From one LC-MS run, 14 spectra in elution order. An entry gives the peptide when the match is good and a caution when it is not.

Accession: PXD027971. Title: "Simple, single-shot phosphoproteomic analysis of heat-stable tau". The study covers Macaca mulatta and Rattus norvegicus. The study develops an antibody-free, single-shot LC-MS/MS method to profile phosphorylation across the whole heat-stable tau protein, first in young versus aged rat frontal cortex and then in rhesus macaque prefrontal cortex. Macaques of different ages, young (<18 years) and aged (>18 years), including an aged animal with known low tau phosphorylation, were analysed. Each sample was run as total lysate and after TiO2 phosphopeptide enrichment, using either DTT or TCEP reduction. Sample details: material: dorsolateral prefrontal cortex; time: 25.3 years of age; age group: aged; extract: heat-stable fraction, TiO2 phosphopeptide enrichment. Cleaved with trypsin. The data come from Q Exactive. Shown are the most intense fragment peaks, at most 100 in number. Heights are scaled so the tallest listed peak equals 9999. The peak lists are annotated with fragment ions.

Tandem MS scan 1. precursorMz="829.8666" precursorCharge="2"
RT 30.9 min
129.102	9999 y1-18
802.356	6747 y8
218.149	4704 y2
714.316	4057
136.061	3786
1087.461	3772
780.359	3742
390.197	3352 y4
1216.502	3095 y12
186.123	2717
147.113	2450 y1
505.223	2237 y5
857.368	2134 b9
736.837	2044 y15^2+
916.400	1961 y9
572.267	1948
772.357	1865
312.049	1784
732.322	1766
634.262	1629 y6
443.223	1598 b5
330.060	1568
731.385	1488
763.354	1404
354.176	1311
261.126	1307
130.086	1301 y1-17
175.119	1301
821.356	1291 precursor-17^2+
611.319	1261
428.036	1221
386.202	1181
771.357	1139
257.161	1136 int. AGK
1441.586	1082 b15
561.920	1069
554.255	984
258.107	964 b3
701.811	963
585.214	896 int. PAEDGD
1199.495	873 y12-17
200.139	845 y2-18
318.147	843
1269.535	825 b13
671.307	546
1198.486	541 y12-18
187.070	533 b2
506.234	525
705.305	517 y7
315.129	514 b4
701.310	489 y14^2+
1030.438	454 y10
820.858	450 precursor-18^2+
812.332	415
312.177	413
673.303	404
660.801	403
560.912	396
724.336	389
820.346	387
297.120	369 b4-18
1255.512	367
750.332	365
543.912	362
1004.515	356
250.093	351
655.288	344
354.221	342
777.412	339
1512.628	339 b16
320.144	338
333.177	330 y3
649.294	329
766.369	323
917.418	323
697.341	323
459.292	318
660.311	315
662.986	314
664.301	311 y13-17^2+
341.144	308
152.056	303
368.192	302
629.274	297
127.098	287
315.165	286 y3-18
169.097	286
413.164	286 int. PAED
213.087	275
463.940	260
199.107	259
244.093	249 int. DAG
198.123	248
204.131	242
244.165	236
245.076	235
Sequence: ADAGKDANNPAEDGDAK (99%)
Intensity explained: 51%
Cleavages seen: 14 of 16

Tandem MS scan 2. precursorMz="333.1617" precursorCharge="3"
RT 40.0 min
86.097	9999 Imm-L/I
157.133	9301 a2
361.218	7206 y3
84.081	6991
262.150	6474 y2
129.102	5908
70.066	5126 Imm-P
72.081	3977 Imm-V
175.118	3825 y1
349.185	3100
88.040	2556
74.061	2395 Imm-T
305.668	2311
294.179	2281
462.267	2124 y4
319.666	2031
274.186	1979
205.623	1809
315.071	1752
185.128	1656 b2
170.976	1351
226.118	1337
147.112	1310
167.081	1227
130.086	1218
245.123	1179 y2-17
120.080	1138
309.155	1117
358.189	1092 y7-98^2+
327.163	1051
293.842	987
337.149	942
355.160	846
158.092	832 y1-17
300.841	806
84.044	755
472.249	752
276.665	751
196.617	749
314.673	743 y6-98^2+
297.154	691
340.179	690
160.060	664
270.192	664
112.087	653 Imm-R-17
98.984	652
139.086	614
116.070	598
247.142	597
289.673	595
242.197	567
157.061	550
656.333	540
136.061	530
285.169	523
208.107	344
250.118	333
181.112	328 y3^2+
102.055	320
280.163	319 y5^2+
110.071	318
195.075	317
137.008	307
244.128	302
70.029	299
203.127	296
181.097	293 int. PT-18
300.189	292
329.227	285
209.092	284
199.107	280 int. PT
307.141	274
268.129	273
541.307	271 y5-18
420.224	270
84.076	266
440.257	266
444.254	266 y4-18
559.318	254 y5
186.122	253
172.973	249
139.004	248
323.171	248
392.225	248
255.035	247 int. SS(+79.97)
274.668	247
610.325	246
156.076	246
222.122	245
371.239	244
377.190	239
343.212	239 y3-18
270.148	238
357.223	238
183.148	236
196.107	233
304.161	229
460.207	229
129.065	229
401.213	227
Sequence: AISS(+79.97)PTVSR (95%)
Intensity explained: 48%
Cleavages seen: 6 of 8

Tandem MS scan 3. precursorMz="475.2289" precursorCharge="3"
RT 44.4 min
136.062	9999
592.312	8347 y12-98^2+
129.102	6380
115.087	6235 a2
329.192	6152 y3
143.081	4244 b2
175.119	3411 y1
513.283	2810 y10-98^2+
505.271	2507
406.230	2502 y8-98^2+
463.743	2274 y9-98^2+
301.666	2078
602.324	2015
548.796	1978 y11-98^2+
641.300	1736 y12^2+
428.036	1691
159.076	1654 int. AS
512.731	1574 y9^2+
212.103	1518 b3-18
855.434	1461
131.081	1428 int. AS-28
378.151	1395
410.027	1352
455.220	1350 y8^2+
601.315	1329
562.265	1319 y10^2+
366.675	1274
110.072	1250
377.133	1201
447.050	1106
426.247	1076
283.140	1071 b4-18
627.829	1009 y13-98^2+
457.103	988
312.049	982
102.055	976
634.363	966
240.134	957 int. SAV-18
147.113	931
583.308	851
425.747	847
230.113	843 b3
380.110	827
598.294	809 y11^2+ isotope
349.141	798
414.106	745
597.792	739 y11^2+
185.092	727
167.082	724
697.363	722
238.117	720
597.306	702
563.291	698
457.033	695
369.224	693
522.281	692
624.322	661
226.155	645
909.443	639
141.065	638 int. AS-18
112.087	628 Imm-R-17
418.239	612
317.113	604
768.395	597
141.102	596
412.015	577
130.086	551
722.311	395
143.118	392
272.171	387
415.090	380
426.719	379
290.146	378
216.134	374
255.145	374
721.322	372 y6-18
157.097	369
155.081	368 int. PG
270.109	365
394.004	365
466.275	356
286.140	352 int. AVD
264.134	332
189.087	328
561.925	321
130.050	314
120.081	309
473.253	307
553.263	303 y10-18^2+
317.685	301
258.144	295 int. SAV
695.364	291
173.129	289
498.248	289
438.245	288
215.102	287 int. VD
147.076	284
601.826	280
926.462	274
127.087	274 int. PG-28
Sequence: AASAVDAVSRS(+79.97)PGR (90%); else AASAVDAVS(+79.97)RSPGR (10%)
Localization is not certain.
Intensity explained: 47%
Cleavages seen: 7 of 13

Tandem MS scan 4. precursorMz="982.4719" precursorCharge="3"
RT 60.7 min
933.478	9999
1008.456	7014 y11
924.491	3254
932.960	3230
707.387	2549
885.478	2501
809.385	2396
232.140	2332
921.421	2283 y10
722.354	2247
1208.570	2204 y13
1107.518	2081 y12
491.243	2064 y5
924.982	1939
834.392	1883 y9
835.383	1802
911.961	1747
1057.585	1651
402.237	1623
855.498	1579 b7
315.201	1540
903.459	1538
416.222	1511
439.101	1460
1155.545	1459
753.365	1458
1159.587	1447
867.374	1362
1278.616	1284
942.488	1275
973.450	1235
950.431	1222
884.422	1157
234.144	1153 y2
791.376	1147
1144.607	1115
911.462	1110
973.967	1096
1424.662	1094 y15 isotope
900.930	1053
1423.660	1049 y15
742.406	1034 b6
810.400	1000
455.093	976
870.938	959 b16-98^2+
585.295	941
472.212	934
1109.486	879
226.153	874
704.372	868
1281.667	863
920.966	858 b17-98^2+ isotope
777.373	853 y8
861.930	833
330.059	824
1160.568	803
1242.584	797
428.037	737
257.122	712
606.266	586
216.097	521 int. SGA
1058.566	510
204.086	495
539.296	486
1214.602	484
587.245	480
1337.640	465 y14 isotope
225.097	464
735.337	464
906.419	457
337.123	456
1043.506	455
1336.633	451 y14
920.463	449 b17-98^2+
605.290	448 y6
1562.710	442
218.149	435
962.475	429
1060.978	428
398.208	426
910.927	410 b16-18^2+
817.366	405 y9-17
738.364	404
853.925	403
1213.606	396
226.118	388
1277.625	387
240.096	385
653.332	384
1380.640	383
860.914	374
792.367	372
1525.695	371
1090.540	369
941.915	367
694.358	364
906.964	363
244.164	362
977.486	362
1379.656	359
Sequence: KIKENEIS(+79.97)PTNSTSQTVSSGATNGAESK (65%); else KIKENEISPTNS(+79.97)TSQTVSSGATNGAESK (10%); else KIKENEISPT(+79.97)NSTSQTVSSGATNGAESK (5%)
Localization is not certain.

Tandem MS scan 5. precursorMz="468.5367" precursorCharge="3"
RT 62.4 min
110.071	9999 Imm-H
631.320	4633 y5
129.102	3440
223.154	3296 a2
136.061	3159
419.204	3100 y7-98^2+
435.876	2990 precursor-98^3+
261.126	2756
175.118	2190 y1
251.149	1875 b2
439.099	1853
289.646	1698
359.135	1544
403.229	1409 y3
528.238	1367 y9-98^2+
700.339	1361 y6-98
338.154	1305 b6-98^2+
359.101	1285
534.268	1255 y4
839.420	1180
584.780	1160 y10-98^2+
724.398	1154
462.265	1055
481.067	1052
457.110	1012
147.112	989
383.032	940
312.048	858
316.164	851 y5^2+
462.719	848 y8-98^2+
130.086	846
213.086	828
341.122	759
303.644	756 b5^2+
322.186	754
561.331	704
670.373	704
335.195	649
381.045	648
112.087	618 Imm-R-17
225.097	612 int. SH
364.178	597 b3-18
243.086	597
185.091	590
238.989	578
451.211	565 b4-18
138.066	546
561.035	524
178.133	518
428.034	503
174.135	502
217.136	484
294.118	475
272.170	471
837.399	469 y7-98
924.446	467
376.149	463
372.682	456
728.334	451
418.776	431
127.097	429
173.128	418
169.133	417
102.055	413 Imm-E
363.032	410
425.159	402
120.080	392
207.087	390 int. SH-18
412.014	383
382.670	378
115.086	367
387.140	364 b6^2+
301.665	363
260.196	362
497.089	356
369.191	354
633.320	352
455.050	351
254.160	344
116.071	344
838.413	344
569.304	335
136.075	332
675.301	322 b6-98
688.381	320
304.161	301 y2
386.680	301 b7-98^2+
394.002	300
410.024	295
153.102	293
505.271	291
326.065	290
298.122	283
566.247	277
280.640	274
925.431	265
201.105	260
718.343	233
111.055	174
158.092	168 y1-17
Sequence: HIMSHS(+79.97)PMVER (99%)
Intensity explained: 47%
Cleavages seen: 7 of 10

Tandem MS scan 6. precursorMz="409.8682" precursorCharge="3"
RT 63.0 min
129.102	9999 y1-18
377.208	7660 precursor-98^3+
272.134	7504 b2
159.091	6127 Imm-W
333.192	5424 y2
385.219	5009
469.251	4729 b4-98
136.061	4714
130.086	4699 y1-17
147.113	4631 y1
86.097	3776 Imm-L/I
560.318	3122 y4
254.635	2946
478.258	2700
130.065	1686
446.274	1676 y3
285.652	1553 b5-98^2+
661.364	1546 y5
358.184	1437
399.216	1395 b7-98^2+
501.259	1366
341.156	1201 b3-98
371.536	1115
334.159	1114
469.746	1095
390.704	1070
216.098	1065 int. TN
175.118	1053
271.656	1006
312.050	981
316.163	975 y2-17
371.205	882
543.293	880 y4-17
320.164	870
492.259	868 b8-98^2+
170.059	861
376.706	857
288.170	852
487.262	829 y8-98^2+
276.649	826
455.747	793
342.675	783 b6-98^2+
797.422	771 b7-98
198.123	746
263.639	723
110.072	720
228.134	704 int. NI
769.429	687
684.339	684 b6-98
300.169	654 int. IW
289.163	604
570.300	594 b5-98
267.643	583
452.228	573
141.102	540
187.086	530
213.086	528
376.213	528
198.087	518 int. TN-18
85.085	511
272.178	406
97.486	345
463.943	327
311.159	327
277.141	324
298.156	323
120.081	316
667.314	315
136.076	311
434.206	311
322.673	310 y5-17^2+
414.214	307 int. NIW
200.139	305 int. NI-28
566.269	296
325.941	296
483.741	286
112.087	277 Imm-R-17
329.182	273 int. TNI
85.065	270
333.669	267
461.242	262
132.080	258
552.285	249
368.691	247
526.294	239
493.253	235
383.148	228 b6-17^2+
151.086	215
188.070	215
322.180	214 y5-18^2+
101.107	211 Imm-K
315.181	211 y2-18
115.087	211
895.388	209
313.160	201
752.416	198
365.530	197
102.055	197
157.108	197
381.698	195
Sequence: RDS(+79.97)KTNIWK (99%)
Intensity explained: 61%
Cleavages seen: 6 of 8

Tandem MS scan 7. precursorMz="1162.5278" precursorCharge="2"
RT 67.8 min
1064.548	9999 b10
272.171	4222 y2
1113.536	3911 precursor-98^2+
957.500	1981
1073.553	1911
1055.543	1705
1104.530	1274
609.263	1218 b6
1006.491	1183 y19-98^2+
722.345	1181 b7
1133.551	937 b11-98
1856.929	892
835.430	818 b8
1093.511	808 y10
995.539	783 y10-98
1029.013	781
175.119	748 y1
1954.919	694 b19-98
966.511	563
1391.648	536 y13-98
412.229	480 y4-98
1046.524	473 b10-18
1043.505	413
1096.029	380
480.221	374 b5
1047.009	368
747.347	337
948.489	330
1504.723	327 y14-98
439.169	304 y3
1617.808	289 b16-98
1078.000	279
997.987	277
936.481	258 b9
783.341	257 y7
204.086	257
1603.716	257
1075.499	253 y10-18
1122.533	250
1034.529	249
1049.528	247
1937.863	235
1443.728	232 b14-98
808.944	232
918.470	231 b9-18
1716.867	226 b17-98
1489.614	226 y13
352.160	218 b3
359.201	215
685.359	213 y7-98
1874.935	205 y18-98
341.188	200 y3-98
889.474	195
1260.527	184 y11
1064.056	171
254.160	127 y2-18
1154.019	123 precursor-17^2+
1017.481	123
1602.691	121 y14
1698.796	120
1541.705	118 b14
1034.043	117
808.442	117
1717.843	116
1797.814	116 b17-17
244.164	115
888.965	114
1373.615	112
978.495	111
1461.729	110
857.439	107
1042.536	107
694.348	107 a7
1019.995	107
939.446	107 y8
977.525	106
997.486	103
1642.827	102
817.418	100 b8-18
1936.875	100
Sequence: VDHGAEIITQS(+79.97)PGRSSVAS(+79.97)PR (98%)
Intensity explained: 68%
Cleavages seen: 13 of 20

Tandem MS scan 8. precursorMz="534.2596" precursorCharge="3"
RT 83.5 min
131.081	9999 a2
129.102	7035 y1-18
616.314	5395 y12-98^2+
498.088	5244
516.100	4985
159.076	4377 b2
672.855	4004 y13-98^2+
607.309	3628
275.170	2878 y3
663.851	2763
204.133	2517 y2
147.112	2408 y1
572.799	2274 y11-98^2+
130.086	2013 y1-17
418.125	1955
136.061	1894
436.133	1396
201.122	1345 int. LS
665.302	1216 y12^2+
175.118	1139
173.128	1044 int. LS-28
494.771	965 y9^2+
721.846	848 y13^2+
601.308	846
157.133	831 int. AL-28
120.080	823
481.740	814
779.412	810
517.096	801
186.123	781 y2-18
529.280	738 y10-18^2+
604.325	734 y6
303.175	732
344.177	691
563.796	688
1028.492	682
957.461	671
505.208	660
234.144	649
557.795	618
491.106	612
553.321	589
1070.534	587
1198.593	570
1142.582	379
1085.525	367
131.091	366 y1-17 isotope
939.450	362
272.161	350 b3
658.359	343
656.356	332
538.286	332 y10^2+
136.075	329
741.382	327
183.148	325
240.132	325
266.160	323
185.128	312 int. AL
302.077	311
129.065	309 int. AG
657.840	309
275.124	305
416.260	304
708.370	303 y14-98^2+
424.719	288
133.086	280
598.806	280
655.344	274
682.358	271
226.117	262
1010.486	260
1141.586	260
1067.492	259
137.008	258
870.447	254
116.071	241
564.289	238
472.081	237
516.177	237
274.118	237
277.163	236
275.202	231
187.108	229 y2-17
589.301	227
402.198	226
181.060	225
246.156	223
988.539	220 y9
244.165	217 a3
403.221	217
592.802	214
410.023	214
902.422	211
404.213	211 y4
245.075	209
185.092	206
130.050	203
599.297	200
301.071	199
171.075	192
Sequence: SALSS(+79.97)SLRDLSEAGK (55%); else SALSSS(+79.97)LRDLSEAGK (40%)
Localization is not certain.

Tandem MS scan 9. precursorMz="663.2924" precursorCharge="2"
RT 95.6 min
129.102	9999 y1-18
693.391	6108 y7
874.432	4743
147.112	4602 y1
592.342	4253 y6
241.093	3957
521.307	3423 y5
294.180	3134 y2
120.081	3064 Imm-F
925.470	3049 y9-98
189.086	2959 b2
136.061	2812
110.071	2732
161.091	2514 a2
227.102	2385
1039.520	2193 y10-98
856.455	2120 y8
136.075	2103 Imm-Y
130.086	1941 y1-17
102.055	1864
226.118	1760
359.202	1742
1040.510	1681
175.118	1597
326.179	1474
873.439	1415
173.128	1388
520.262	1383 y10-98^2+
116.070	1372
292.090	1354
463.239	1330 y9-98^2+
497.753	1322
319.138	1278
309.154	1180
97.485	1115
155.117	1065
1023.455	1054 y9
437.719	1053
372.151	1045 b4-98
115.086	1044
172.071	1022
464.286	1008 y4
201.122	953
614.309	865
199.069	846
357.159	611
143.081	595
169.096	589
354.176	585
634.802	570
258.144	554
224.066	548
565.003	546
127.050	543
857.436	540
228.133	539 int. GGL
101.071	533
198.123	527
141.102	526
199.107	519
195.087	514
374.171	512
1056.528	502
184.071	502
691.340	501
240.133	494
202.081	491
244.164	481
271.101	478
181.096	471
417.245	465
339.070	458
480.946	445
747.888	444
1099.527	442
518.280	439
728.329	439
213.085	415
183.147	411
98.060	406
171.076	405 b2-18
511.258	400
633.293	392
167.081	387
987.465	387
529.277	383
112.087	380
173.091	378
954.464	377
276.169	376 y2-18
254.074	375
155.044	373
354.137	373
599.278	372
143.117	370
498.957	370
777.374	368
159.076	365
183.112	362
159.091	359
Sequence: TSNS(+79.97)YTAGGLFK (99%)
Intensity explained: 46%
Cleavages seen: 9 of 11

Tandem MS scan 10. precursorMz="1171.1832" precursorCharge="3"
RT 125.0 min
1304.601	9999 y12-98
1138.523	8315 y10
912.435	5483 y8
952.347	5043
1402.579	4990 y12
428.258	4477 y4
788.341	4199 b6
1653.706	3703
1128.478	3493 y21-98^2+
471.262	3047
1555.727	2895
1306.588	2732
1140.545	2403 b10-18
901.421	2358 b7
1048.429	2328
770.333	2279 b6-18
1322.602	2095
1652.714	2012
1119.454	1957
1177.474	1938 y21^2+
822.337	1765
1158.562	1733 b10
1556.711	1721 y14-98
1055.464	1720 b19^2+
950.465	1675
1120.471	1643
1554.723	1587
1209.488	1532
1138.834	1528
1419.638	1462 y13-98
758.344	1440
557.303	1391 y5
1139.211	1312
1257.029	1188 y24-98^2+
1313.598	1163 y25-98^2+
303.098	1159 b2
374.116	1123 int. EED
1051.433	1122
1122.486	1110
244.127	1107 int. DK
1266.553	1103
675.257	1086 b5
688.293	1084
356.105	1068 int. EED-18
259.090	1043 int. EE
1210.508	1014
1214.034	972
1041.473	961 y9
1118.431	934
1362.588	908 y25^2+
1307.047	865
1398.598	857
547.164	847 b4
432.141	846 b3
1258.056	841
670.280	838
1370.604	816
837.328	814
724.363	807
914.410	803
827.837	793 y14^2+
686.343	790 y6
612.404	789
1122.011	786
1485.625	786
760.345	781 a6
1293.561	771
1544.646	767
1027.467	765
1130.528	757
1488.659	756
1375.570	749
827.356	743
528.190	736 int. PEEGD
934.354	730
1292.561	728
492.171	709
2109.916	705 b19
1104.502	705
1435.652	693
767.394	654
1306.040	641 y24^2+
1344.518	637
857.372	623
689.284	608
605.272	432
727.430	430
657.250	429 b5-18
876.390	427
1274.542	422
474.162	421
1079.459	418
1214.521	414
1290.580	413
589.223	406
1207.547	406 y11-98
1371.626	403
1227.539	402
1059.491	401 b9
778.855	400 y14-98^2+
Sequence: (+42.01)-MEEDKLLSAVPEEGDATHDPS(+79.97)PEPEEEPGVR (90%)
Intensity explained: 52%
Cleavages seen: 16 of 30

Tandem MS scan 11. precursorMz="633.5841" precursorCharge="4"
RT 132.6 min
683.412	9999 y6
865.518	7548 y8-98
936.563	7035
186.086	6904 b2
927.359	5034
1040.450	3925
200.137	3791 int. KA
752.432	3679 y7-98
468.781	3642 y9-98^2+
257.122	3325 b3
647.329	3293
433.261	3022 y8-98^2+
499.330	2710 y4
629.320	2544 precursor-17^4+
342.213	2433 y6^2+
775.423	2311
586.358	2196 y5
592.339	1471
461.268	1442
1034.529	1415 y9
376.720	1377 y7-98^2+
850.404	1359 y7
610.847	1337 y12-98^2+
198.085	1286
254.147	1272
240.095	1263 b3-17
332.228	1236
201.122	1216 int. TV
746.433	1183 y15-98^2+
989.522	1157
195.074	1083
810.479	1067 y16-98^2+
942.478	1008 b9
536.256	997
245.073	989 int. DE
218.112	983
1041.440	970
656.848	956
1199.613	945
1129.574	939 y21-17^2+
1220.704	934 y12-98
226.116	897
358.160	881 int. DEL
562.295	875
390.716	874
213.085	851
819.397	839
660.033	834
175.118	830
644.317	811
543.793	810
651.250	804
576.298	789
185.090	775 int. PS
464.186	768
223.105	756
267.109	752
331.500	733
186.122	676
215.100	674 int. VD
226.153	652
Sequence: NAATVDELKASIGNIALS(+79.97)PSPVRK (90%)
Intensity explained: 58%
Cleavages seen: 8 of 23

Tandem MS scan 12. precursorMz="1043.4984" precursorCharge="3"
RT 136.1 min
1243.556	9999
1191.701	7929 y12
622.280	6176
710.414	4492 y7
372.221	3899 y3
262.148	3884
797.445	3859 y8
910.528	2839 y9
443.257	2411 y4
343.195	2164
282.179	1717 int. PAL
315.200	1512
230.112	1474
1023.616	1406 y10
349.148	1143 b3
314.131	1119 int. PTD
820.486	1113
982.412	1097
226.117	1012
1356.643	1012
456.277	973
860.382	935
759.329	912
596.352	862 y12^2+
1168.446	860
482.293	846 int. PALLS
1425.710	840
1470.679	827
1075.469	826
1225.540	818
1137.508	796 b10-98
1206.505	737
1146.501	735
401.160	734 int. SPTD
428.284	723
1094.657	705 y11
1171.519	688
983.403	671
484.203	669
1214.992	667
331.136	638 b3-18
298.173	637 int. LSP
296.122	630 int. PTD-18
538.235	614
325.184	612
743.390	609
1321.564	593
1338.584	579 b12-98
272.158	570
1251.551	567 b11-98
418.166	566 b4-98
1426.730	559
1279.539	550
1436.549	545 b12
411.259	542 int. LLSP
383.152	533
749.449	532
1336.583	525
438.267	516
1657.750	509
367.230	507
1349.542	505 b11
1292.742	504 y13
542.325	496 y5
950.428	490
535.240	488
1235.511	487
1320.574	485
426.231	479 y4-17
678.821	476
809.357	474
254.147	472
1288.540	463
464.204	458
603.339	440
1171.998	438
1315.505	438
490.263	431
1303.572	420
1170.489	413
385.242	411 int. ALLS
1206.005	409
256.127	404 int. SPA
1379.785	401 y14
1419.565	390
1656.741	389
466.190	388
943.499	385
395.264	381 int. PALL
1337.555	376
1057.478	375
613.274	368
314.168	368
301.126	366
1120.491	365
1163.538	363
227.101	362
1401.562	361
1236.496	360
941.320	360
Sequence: NSFS(+79.97)FSDEKLNSPTDSTPALLSPAVAPQK (55%); else NSFSFS(+79.97)DEKLNSPTDSTPALLSPAVAPQK (35%)
Localization is not certain.

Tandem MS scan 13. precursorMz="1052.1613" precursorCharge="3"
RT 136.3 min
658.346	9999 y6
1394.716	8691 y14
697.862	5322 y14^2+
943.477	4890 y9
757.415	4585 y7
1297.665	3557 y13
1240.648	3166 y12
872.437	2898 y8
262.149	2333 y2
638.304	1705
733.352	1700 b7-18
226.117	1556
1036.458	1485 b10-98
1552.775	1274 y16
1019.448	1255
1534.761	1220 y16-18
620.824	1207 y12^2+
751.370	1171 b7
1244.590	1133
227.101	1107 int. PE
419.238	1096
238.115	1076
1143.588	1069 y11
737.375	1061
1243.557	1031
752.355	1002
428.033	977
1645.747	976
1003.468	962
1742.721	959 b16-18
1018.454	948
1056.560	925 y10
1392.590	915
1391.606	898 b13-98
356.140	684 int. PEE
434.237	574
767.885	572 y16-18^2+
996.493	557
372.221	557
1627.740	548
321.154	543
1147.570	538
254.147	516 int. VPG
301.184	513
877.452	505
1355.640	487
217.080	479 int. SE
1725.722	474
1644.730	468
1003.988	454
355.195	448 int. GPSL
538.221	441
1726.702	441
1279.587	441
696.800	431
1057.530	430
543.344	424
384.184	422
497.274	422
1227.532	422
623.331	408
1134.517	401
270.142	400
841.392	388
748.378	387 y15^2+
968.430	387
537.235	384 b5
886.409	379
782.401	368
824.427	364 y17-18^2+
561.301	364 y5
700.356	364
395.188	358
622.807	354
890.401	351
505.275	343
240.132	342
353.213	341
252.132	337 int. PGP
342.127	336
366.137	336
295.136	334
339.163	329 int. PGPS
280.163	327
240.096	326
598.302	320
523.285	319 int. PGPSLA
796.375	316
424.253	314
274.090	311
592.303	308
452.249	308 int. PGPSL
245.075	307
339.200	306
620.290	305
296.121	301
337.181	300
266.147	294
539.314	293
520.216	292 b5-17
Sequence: ENGHVTISES(+79.97)PEELGTPGPSLADVPGLESR (60%); else ENGHVTIS(+79.97)ESPEELGTPGPSLADVPGLESR (30%)
Localization is not certain.

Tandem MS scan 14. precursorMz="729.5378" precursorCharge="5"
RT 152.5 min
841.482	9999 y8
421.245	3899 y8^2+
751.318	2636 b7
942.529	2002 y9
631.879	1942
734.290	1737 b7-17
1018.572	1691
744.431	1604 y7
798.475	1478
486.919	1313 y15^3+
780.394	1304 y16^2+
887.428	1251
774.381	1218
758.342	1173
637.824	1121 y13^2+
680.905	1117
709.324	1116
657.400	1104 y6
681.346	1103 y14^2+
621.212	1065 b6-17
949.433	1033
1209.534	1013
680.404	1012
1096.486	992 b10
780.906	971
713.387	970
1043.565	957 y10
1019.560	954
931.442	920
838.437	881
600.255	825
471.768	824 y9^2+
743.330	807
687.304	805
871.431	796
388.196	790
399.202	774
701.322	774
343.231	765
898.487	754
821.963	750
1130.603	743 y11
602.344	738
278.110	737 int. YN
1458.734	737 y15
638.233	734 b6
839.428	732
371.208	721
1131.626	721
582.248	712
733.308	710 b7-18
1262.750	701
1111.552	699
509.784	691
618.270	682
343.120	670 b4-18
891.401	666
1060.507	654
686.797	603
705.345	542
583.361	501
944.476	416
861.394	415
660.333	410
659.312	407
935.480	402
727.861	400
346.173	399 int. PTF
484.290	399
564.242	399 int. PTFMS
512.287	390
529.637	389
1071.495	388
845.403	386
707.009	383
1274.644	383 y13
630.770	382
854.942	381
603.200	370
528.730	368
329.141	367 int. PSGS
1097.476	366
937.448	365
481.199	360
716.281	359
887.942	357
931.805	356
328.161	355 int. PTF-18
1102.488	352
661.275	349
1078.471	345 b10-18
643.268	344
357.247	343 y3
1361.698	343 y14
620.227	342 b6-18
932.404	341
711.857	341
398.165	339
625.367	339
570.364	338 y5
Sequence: SGSEYNLPTFMSLYS(+79.97)PTETPSGSSTTPSSGRPLK (60%); else SGSEYNLPTFMS(+79.97)LYSPTETPSGSSTTPSSGRPLK (20%); else SGSEYNLPTFMSLY(+79.97)SPTETPSGSSTTPSSGRPLK (10%)
Localization is not certain.